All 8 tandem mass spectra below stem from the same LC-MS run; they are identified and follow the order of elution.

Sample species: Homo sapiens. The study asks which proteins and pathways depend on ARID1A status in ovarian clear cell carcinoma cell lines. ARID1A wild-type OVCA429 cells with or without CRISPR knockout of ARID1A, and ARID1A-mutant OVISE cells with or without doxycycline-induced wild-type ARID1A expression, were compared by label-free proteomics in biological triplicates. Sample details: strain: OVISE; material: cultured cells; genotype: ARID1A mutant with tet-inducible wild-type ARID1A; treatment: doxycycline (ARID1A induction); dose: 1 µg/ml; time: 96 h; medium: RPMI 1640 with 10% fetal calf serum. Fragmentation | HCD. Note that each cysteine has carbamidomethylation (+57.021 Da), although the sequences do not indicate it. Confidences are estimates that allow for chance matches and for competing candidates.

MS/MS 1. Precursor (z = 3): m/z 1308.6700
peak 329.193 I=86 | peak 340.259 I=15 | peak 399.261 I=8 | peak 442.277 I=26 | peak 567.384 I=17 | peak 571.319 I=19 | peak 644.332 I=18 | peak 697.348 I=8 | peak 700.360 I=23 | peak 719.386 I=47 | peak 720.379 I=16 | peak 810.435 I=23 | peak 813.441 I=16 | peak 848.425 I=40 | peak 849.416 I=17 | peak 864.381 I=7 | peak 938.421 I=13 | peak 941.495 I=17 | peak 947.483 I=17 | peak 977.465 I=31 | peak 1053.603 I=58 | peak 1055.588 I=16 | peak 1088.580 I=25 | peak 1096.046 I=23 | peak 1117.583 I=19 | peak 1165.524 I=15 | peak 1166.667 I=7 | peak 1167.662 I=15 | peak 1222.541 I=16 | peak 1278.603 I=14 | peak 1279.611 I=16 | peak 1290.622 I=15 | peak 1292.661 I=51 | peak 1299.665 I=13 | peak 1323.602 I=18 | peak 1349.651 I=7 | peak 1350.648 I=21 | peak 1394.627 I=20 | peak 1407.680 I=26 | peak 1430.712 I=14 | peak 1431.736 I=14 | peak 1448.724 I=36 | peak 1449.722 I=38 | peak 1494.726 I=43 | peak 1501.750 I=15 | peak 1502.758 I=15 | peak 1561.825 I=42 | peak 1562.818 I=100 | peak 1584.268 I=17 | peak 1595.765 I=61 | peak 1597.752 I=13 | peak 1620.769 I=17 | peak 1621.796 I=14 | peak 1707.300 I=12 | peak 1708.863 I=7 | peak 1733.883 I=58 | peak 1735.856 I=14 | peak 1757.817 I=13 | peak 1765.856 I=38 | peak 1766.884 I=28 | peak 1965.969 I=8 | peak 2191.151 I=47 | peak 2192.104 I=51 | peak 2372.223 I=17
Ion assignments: 329.193 = y3; 442.277 = y4; 571.319 = y5; 700.360 = y6; 813.441 = y7; 1088.580 = y9; 1292.661 = y11; 1407.680 = y12; 1494.726 = y13; 1595.765 = y14; 1708.863 = y15; 1765.856 = y16; 1965.969 = y18; 1096.046 = y21(2+); 1584.268 = y30(2+); 340.259 = b3; 941.495 = b10; 1733.883 = b17; 399.261 = internal-LIAT
Plausible peptides:
1. ILIATGGMPSTPHESQIPGASLGITSDGFFQLEELPGR (very likely, 90%)
Chemical formula: C174H275N45O56S; Error: +2.7 ppm; Explained intensity: 36%; Bond coverage: 17 of 37; Taxon: Homo sapiens; Observed mass: 3922.988 Da; Residues the ladder does not order: A4-M8, P9-S10, T11-I17, P18-A20, S21-L22, G28-F29, F30-Q31, P36-R38

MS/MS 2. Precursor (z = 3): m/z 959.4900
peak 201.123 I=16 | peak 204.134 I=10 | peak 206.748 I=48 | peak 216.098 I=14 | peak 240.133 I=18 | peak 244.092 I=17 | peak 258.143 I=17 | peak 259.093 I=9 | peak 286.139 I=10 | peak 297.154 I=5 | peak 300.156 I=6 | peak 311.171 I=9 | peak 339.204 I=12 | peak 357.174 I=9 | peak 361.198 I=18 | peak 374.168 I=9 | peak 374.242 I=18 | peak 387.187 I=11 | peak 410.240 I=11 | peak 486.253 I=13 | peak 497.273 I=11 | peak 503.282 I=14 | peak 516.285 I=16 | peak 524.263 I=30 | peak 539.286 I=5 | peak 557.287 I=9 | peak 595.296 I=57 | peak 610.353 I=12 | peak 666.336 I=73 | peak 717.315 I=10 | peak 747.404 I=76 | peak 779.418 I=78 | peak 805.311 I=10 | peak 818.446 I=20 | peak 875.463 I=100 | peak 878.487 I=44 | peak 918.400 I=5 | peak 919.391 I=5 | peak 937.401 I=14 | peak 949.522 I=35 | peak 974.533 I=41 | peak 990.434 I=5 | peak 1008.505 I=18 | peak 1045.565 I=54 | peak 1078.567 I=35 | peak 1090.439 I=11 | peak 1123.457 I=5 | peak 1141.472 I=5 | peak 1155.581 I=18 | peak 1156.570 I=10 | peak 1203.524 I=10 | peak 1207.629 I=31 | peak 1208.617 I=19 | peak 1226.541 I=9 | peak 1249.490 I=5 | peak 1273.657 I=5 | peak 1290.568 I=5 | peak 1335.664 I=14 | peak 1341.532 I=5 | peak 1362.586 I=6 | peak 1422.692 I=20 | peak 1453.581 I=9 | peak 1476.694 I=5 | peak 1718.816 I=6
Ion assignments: 204.134 = y2; 374.242 = y4; 503.282 = y5; 747.404 = y7; 818.446 = y8; 875.463 = y9; 974.533 = y10; 1045.565 = y11; 1273.657 = y13; 258.143 = b3; 1155.581 = b12; 486.253 = y5-NH3; 240.133 = b3-H2O; 339.204 = b4-H2O; 410.240 = b5-H2O; 497.273 = b6-H2O; 610.353 = b7-H2O; 286.139 = internal-IGD; 300.156 = internal-DIA; 357.174 = internal-QDI; 374.168 = internal-PFE
Plausible peptides:
1. GLSVASIGDINQDGFQDIAVGAPFEGLGK via the M+1 peak (very likely, 85%)
Chemical formula: C127H199N33O43; Explained intensity: 39%; Bond coverage: 11 of 28; Taxon: Homo sapiens; Observed mass: 2875.448 Da (M+1 peak); Residues the ladder does not order: G1-S3, V4-Q12, D13-Q16, D17-I18, P23-F24, G26-L27, G28-K29

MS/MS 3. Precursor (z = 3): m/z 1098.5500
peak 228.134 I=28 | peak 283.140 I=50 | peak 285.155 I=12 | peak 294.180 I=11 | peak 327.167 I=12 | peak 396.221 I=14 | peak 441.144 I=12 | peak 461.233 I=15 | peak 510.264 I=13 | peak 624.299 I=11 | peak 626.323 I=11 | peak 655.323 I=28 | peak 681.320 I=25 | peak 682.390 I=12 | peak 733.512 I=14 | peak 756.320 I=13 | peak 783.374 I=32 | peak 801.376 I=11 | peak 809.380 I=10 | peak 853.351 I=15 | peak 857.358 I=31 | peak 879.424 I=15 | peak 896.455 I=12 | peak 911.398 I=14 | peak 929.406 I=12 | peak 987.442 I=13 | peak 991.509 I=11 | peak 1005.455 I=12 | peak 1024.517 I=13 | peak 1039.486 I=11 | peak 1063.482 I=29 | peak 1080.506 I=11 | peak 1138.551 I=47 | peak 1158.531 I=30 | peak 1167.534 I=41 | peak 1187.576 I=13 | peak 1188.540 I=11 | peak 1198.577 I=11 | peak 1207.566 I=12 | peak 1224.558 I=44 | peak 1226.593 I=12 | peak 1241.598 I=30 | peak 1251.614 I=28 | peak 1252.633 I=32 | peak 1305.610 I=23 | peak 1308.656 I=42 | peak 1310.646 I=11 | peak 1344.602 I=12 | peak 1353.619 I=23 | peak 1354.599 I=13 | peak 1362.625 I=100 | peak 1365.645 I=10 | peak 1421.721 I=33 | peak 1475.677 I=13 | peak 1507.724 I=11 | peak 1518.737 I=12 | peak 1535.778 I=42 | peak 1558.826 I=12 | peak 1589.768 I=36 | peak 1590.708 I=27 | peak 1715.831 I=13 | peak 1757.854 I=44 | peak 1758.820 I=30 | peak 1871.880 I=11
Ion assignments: 294.180 = y2; 756.320 = y6; 857.358 = y7; 1158.531 = y10; 1305.610 = y11; 1362.625 = y12; 1589.768 = y14; 1757.854 = y16; 879.424 = y16(2+); 1871.880 = y17; 655.323 = b5; 783.374 = b6; 896.455 = b7; 1024.517 = b8; 1138.551 = b9; 626.323 = b10(2+); 1308.656 = b11; 1535.778 = b13; 1344.602 = y12-H2O; 1310.646 = y24-H2O(2+); 228.134 = internal-NL; 283.140 = internal-NPA; 285.155 = internal-NLG; 396.221 = internal-INPA
Plausible peptides:
1. FQEHLQLQNLGINPANIGFSTLTMESDKF via the M+1 peak (very likely, 90%)
Chemical formula: C147H226N38O46S; Explained intensity: 49%; Bond coverage: 16 of 28; Taxon: Homo sapiens; Observed mass: 3292.628 Da (M+1 peak); Residues the ladder does not order: F1-L5, P14-A15, N16-I17, S20-L22, M24-D27, K28-F29

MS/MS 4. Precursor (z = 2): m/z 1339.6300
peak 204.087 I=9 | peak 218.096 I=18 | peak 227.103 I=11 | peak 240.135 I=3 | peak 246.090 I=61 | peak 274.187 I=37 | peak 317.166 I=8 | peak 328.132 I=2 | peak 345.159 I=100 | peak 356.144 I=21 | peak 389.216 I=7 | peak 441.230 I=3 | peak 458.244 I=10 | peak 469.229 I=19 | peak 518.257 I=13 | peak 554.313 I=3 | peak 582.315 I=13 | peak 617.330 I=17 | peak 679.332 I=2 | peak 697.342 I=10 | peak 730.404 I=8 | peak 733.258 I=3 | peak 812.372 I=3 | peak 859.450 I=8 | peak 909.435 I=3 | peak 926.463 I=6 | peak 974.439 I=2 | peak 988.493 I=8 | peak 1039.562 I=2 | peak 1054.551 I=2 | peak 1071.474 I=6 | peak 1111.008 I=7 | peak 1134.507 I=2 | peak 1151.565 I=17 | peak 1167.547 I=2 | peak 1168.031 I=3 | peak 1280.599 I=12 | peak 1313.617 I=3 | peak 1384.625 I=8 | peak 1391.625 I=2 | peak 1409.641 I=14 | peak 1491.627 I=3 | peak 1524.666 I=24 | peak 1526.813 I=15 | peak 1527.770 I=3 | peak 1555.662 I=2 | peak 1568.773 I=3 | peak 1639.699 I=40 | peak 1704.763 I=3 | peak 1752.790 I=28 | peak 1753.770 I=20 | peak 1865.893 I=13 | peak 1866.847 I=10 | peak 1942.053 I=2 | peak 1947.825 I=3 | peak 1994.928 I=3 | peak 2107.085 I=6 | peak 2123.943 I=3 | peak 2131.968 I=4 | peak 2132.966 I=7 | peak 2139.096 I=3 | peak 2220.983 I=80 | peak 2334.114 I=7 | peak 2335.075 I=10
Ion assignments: 274.187 = y2; 389.216 = y3; 518.257 = y4; 617.330 = y5; 730.404 = y6; 859.450 = y7; 988.493 = y8; 1151.565 = y9; 1280.599 = y10; 1409.641 = y11; 1524.666 = y12; 1639.699 = y13; 1752.790 = y14; 1865.893 = y15; 1994.928 = y16; 2123.943 = y17; 2220.983 = y18; 1111.008 = y18(2+); 2334.114 = y19; 1167.547 = y19(2+); 246.090 = b2; 345.159 = b3; 458.244 = b4; 926.463 = b8; 1039.562 = b9; 1391.625 = y11-H2O; 328.132 = b3-NH3; 909.435 = b8-NH3; 218.096 = a2; 317.166 = a3; 227.103 = internal-PE; 356.144 = internal-PEE; 469.229 = internal-LPEE; 582.315 = internal-PEELL; 697.342 = internal-PEELLD
Plausible peptides:
1. NMVLPEELLDDEEYEEIVEDVR (near certain, 99%)
Chemical formula: C115H180N26O45S; Error: +5.1 ppm; Explained intensity: 81%; Bond coverage: 19 of 21; Taxon: Homo sapiens; Observed mass: 2677.245 Da; Residues the ladder does not order: N1-M2, V21-R22

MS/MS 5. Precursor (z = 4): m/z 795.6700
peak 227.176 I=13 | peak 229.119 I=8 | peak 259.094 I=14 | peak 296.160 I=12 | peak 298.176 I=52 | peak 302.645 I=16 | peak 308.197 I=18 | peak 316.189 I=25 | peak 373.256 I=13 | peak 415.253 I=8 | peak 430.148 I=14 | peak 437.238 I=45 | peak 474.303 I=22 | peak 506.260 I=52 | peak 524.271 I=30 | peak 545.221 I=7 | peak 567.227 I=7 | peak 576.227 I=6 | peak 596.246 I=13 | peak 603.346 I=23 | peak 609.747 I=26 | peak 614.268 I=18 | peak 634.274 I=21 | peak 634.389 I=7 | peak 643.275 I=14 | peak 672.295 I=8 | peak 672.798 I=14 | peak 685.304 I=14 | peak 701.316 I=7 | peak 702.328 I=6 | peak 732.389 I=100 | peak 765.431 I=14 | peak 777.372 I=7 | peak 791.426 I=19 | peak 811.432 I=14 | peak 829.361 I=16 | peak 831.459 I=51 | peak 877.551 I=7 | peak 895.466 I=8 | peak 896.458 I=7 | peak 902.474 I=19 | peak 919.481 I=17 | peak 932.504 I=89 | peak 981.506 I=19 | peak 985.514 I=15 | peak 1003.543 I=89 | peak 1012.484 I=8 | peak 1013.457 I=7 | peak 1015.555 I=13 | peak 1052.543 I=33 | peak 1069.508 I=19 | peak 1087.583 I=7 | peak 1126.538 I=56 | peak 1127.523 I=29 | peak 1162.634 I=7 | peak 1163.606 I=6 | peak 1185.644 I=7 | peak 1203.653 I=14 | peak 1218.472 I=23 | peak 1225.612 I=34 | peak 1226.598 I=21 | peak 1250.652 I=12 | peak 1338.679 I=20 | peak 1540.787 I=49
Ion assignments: 373.256 = y3; 474.303 = y4; 603.346 = y5; 732.389 = y6; 831.459 = y7; 932.504 = y8; 1003.543 = y9; 1203.653 = y11; 316.189 = b3; 415.253 = b4; 1540.787 = b14; 1185.644 = y11-H2O; 298.176 = b3-H2O; 791.426 = precursor-NH3(4+); 227.176 = internal-LL; 229.119 = internal-VE; 259.094 = internal-EE; 308.197 = internal-LPP; 437.238 = internal-PPLE; 524.271 = internal-PPLES
Plausible peptides:
1. TTLVGGPEYVHCLLPPLESLATVEETVVR (very likely, 90%)
Chemical formula: C142H231N35O45S; Error: -2.4 ppm; Explained intensity: 50%; Bond coverage: 11 of 28; Taxon: Homo sapiens; Observed mass: 3178.651 Da; Residues the ladder does not order: T1-L3, G5-L14, P15-E18, S19-L20, V27-R29

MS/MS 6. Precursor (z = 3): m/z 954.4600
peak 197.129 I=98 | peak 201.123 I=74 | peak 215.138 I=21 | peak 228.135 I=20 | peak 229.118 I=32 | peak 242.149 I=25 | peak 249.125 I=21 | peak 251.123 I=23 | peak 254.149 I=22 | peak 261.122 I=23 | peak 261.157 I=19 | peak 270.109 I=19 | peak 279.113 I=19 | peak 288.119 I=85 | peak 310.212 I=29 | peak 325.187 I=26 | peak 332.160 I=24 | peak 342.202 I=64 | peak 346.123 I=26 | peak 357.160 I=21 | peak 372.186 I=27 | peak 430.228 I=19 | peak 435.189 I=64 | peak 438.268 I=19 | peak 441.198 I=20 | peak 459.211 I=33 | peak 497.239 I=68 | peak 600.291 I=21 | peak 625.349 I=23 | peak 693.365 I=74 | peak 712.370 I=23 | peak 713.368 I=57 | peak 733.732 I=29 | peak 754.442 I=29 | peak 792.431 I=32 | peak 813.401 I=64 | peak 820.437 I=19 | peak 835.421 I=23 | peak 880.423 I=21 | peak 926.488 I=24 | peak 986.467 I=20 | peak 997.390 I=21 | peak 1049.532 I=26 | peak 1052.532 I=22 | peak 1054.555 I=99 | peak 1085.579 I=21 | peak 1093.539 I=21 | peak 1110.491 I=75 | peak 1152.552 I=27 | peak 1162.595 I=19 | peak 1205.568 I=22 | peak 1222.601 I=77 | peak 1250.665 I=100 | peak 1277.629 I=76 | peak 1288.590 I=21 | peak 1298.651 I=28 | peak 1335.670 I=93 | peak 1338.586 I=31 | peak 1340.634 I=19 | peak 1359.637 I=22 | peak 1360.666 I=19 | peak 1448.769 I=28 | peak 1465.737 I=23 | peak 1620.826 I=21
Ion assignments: 497.239 = y4; 712.370 = y6; 813.401 = y7; 926.488 = y8; 1054.555 = y10; 1250.665 = y12; 279.113 = b2; 997.390 = b9; 1110.491 = b10; 1338.586 = b12; 1620.826 = y15-H2O; 1205.568 = b11-H2O; 1222.601 = b23-H2O(2+); 251.123 = a2; 242.149 = internal-GAL; 254.149 = internal-PVG; 372.186 = internal-LSGN; 438.268 = internal-PVGAL
Plausible peptides:
1. MFMSELSGNIIDICPVGALTSKPYAF (very likely, 90%)
Chemical formula: C129H201N29O38S3; Error: -9.4 ppm; Explained intensity: 33%; Bond coverage: 10 of 25; Taxon: Homo sapiens; Observed mass: 2860.358 Da; Residues the ladder does not order: M1-F2, M3-N9, I11-D12, I13-C14, P15-V16, G17-A18, S21-K22, P23-F26

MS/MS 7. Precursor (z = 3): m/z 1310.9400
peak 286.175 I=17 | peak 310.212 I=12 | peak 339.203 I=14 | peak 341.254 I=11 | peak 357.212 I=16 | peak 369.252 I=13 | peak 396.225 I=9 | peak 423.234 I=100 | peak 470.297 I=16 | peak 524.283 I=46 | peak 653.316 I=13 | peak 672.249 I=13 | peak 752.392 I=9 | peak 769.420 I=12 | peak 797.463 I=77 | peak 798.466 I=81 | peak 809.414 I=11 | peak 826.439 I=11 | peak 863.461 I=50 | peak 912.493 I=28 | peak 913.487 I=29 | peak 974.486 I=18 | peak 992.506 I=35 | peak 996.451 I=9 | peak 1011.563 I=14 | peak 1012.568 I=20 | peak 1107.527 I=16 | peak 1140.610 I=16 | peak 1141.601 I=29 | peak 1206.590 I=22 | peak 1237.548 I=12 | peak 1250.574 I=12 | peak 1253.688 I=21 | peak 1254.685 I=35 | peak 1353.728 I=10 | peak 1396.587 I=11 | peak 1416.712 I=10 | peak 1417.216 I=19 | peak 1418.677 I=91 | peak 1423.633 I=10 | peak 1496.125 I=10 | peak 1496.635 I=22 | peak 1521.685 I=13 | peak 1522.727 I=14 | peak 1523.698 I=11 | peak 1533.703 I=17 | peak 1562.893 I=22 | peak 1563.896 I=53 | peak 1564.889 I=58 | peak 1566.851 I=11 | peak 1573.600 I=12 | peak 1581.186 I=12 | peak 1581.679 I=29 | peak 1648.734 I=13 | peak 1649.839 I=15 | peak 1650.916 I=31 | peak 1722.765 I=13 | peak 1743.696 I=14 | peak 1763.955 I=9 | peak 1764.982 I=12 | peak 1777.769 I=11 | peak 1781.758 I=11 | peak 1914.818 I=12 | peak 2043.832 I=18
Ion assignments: 423.234 = y4; 524.283 = y5; 653.316 = y6; 863.461 = y8; 992.506 = y9; 1107.527 = y10; 1206.590 = y11; 1418.677 = y13; 1533.703 = y14; 1648.734 = y15; 1777.769 = y16; 1914.818 = y17; 1237.548 = y21(2+); 1496.125 = y26(2+); 1581.186 = y28(2+); 369.252 = b4; 470.297 = b5; 769.420 = b8; 826.439 = b9; 974.486 = y9-H2O; 752.392 = b8-NH3; 809.414 = b9-NH3; 341.254 = a4; 286.175 = internal-ALT; 1496.635 = y26(2+)+i; 1581.679 = y28(2+)+i
Plausible peptides:
1. ALALTGNQGIEAAMDWLMEHEDDPDVDEPLETPLGH via the M+1 peak (very likely, 90%)
Chemical formula: C169H257N43O61S2; Explained intensity: 44%; Bond coverage: 18 of 35; Taxon: Homo sapiens; Observed mass: 3929.798 Da (M+1 peak); Residues the ladder does not order: A1-L4, G6-Q8, E11-D15, W16-E19, P24-D25, P29-L30, P33-H36

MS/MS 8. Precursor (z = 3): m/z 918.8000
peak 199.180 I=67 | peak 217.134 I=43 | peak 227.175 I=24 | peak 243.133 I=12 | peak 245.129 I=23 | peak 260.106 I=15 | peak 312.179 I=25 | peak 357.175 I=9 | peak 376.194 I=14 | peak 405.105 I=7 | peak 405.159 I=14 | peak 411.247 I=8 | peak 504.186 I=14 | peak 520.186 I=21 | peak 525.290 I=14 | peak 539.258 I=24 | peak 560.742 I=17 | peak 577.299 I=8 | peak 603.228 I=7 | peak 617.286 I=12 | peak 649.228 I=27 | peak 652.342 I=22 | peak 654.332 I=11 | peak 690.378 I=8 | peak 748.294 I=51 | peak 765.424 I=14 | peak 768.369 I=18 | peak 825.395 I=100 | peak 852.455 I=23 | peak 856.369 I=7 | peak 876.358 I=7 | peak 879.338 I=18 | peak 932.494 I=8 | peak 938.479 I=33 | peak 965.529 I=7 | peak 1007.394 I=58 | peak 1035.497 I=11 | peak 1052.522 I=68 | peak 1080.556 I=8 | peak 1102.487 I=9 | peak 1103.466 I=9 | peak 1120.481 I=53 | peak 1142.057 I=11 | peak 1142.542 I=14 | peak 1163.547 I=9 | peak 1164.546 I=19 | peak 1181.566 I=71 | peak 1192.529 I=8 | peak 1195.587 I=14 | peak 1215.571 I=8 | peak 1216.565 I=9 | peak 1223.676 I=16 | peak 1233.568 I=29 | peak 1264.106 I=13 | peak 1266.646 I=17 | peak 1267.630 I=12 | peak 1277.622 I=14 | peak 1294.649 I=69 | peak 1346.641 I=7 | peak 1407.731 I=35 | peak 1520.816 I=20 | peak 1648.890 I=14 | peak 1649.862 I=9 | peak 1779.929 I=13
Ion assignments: 312.179 = y2; 411.247 = y3; 525.290 = y4; 654.332 = y5; 768.369 = y6; 825.395 = y7; 938.479 = y8; 1052.522 = y9; 1181.566 = y10; 1294.649 = y11; 1407.731 = y12; 1520.816 = y13; 1648.890 = y14; 1779.929 = y15; 1142.057 = y19(2+); 1215.571 = y20(2+); 1264.106 = y21(2+); 227.175 = b2; 1233.568 = b10; 1346.641 = b11; 1035.497 = y9-NH3; 1163.547 = y10-H2O; 1164.546 = y10-NH3; 1277.622 = y11-NH3; 199.180 = a2; 217.134 = internal-PF-CO; 243.133 = internal-LE; 245.129 = internal-PF; 260.106 = internal-MQ; 357.175 = internal-LEN; 405.105 = internal-CDE; 405.159 = internal-PFC; 520.186 = internal-PFCD; 649.228 = internal-PFCDE; 748.294 = internal-PFCDEV
Plausible peptides:
1. IIPFCDEVMQLLLENLGNENVHR via the M+1 peak (very likely, 90%)
Chemical formula: C120H193N33O37S2; Explained intensity: 67%; Bond coverage: 17 of 22; Taxon: Homo sapiens; Observed mass: 2753.378 Da (M+1 peak); Residues the ladder does not order: C5-V8, H22-R23